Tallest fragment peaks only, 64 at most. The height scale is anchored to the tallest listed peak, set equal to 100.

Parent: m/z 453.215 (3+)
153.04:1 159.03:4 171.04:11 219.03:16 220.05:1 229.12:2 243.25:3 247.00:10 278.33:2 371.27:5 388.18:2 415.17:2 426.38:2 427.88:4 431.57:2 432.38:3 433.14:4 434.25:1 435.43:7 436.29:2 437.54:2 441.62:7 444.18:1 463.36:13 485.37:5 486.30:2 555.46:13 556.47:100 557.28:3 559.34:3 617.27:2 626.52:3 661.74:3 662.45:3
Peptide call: DMWALWGWHR
Certainty: 99%
Molecular formula: C65H84N18O13S
Intensity explained: 68%
Bonds covered: 5 of 9
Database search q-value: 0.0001
Species: Trypanosoma brucei
Measured neutral mass: 1356.623 Da
Fragment annotation: [(556.47, "y_8^2+"), (219.03, "a_2"), (463.36, "y_7^2+"), (555.46, "y_4"), (247.00, "b_2"), (427.88, "y_6^2+"), (433.14, "b_3"), (159.03, "immonium W"), (617.27, "b_5"), (434.25, "b_3 iso1")]

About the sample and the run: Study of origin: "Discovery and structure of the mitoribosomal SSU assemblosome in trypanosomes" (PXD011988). Species of origin: Trypanosoma brucei brucei TREU927. Recorded for this sample: strain: TREU927; material: affinity-purified mitoribosomal small subunit assembly intermediate. Cleavage enzyme: trypsin. The instrument was LTQ Orbitrap Elite. Low-resolution MS/MS; allow 0.5 m/z on fragment masses.